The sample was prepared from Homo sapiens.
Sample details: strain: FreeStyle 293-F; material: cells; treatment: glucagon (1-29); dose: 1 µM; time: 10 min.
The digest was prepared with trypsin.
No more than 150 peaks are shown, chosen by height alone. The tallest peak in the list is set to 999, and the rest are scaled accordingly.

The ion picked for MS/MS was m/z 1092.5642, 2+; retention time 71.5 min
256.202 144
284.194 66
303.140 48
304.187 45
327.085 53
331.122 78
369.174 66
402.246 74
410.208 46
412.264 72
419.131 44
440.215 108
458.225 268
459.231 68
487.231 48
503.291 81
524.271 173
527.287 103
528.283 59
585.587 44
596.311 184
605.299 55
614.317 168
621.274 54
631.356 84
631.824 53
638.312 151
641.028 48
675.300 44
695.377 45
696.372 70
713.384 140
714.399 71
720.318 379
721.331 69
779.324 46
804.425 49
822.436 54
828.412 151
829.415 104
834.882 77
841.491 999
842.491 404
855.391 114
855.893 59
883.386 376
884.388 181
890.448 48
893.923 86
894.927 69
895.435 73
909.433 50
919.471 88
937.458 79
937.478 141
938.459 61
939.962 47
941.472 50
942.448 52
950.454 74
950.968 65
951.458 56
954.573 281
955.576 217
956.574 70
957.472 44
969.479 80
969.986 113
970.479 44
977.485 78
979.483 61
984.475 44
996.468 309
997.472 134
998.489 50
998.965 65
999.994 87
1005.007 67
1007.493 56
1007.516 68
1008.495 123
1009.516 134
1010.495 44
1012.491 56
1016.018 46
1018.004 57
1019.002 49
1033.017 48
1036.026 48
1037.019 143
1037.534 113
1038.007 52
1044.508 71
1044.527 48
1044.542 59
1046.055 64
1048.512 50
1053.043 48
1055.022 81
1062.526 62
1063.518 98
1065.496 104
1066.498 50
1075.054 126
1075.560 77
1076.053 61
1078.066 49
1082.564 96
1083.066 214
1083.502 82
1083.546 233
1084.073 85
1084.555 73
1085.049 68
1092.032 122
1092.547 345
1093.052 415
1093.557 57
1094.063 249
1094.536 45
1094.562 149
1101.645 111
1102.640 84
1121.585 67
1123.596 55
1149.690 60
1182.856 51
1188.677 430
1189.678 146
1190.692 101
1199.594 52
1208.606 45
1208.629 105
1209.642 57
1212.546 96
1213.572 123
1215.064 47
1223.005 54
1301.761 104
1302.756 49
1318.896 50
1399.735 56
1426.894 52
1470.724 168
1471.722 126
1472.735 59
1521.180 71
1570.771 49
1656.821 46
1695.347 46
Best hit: [Carbamidomethyl]-VTEAFDYLSFLPLQTVQR (likely, 75%)
Peak labels: 369.17 b3-H2O; 402.25 y3; 440.22 b4-H2O; 458.23 b4; 459.23 b4 M+1; 503.29 y4; 605.30 b5; 631.36 y5; 720.32 b6; 841.49 y7; 842.49 y7 M+1; 855.39 a7; 883.39 b7; 884.39 b7 M+1; 954.57 y8; 955.58 y8 M+1; 956.57 y8 M+2; 996.47 b8; 997.47 b8 M+1; 1065.50 b9-H2O; 1066.50 b9-H2O M+1; 1083.50 b9; 1101.65 y9; 1102.64 y9 M+1; 1188.68 y10; 1189.68 y10 M+1; 1301.76 y11; 1302.76 y11 M+1